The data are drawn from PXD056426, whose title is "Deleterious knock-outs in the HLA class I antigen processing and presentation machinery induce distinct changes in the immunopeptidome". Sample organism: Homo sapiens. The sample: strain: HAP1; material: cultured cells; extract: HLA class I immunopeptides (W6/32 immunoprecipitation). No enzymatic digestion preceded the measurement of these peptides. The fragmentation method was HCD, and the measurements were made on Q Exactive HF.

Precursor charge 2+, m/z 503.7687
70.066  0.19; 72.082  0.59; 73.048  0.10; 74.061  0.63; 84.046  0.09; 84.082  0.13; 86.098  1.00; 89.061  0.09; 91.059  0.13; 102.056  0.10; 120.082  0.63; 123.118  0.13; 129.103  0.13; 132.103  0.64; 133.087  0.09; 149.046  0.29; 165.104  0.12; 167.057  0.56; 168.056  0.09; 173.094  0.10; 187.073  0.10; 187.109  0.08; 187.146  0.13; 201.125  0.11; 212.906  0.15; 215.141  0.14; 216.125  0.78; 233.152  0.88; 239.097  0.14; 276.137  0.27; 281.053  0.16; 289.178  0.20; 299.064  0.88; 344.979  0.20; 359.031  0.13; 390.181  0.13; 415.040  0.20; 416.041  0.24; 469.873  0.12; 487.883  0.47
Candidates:
1. FQNPSTVTL - high, 99%
Theoretical neutral mass: 1005.5131 Da; Mass error: +9.7 ppm; Intensity explained: 46%; Bond coverage: 4 of 8; From protein: Kinesin-like protein KIF18A (KIF18A, Q8NI77); Observed mass: 1005.523 Da; Order not fixed by the main ion series: F1-Q2, P4-V7
Peaks accounted for: 70.066 [imm(P)] | 72.082 [imm(V)] | 74.061 [imm(T)] | 84.046 [imm(Q-17)] | 86.098 [imm(L/I)] | 120.082 [imm(F)] | 132.103 [y1] | 215.141 [y2-18] | 233.152 [y2] | 276.137 [b2] | 390.181 [b3]